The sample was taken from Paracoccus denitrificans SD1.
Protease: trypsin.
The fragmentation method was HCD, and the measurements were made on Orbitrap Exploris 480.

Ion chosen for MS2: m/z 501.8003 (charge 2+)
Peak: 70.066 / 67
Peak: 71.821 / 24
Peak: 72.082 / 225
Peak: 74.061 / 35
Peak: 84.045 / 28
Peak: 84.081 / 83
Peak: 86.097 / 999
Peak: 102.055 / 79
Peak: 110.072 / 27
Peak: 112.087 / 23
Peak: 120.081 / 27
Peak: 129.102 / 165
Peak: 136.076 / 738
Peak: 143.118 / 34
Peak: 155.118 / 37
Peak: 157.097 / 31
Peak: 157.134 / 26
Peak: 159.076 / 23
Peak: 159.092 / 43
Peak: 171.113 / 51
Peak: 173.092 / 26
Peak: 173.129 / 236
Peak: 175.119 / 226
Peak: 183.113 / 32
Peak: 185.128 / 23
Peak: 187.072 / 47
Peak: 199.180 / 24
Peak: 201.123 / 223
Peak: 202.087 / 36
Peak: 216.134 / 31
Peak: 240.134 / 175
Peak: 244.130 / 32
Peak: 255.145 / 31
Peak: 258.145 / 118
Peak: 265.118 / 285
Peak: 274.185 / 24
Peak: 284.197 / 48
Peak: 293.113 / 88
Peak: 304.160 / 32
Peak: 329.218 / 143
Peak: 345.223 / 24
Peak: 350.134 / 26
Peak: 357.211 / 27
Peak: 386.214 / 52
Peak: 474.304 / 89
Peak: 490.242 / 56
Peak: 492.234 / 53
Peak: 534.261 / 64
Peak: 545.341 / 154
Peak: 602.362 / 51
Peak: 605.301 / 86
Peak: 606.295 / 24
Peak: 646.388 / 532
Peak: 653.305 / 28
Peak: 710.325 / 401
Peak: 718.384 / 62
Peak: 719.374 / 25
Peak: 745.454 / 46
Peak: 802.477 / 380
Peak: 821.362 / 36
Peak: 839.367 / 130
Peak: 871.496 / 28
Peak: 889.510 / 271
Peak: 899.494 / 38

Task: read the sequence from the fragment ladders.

Precursor record: m/z 501.8003 | charge 2+ | neutral mass 1001.586 Da.

y fragments, read from the C-terminus, starting with one water and one proton (19.018):
y1 175.119: +156.101 = R
y2 274.185: +99.066 = V
y4 474.304: +200.119 = possibly L/I + S, or T + V (order not shown)
y5 545.341: +71.037 = A
y6 646.388: +101.047 = T
y7 745.454: +99.066 = V
y8 802.477: +57.023 = G
y9 889.510: +87.033 = S
Going from the last y ion to the whole peptide (MH+): 113.08 = L/I

From a start of one proton (1.007), the b ions read from the N-terminal end:
b2 201.123: +200.116 = possibly L/I + S, or T + V (order not shown)
b3 258.145: +57.022 = G
b4 357.211: +99.066 = V

Combined: LSGVTA[200.119 Da]VR. These steps give only the mass of each gap. I and L are not distinguished.

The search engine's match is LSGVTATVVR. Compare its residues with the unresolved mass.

TV accounts for the 200.119 gap (calc. 200.116).
Total: 1001.587 Da calculated, 1001.586 Da from the precursor.

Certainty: 0.99
What each peak is:
imm. L/I: 86.097
y6: 646.388
y8: 802.477
y9: 889.510
a2: 173.129
y1: 175.119
imm. V: 72.082
b2: 201.123
b3-H2O: 240.134
int(GV-CO): 129.102
y5: 545.341
a4: 329.218
b3: 258.145
y4: 474.304
y7: 745.454
imm. T: 74.061
int(SGV): 244.130
b2-H2O: 183.113
int(GV): 157.097
y9-H2O: 871.496
b4: 357.211
int(TA): 173.092
y2: 274.185
imm. R-NH3: 112.087
Probably co-isolated: YEGYWER, 2+, precursor 501.72. Ions: b2 293.113, y2 304.160, b3 350.134, y3 490.242, y4 653.305, y5 710.325, y6 839.367